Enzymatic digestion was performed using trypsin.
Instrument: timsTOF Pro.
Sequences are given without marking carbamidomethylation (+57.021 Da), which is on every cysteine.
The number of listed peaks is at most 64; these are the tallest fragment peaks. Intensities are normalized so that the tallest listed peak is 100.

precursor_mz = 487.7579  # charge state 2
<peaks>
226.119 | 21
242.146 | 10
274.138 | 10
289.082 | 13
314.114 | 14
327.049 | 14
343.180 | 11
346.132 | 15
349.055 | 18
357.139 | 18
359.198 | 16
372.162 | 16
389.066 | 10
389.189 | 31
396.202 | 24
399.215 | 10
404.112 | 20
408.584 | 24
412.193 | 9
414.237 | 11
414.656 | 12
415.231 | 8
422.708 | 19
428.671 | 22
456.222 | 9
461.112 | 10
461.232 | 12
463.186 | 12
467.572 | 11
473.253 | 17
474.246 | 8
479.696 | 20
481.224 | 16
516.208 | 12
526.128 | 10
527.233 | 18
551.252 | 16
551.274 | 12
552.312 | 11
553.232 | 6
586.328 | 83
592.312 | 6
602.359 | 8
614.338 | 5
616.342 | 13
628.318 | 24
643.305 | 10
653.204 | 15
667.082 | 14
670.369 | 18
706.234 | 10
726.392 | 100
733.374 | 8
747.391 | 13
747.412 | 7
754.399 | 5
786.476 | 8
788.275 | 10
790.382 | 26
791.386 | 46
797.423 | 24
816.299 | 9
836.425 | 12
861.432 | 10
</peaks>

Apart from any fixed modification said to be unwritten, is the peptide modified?
Yes. What should be reported: oxidation on M4.

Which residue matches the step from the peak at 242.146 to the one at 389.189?
The peaks are 147.043 apart, matching methionine (M) with oxidation with residue mass 147.035.

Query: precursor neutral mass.
Applying (m/z − 1.00728) × 2 yields 973.501 Da.

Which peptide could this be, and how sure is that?
LAGM(+15.99)INSPR
Confidence: confident, 99%
Also possible: -

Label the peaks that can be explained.
242.146 -> b3, 359.198 -> y3, 389.189 -> b4, 422.708 -> y8-17^2, 456.222 -> y4-17, 473.253 -> y4, 552.312 -> b6-64, 586.328 -> y5, 726.392 -> y7-64, 733.374 -> y6, 790.382 -> y7, 797.423 -> y8-64, 861.432 -> y8

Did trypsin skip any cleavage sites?
None.